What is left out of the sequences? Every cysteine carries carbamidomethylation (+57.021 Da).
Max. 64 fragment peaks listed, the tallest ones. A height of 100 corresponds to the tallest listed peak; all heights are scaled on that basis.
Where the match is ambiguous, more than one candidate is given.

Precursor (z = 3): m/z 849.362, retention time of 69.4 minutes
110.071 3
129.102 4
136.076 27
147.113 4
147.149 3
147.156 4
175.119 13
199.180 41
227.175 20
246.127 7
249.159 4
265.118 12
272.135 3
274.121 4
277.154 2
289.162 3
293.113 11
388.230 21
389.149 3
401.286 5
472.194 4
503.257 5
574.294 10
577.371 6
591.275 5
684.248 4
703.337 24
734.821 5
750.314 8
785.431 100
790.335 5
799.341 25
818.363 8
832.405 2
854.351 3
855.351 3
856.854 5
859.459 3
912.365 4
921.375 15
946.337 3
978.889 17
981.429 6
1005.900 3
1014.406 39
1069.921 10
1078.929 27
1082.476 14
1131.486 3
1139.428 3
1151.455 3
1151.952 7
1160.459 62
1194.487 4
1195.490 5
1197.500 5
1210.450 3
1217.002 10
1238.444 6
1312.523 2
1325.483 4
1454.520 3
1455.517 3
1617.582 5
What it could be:
  LLYEADEDERDDTYDEADVNR - high
Share of listed intensity explained: 69%
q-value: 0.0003
From protein: RQC trigger complex subunit CUE3 (CUE3, P53137)
Location: 426-446
Taxon: Saccharomyces cerevisiae
Neutral mass: 2545.064 Da
Order not fixed by the main ion series: none
Peak assignments: y19^2 at 1160.459, a2 at 199.180, y17^2 at 1014.406, y18^2 at 1078.929, immonium Y at 136.076, y13^2 at 799.341, y6 at 703.337, y3 at 388.230, b2 at 227.175, y16^2 at 978.889, y15^2 at 921.375, y9 at 1082.476, y1 at 175.119, int. TY at 265.118, int. YE at 293.113, y20^2 at 1217.002, y18-H2O^2 at 1069.921, y5 at 574.294, y7 at 818.363, y19-NH3^2 at 1151.952, y8 at 981.429, y10 at 1197.500, y13-H2O^2 at 790.335, y14^2 at 856.854, y4 at 503.257, y12^2 at 734.821, int. LY-CO at 249.159, y15-H2O^2 at 912.365, y2 at 289.162, y17-NH3^2 at 1005.900, y19-H2O^2 at 1151.455, y2-NH3 at 272.135, y11 at 1312.523, int. LY at 277.154

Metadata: Taxon: Saccharomyces cerevisiae. Sample details: material: recombinant full-length Sgo1 with condensin holo-complex; treatment: BS3 crosslinking; extract: gel band, GluC then trypsin digest. The digest was prepared with trypsin. For these measurements the instrument was Orbitrap Fusion Lumos.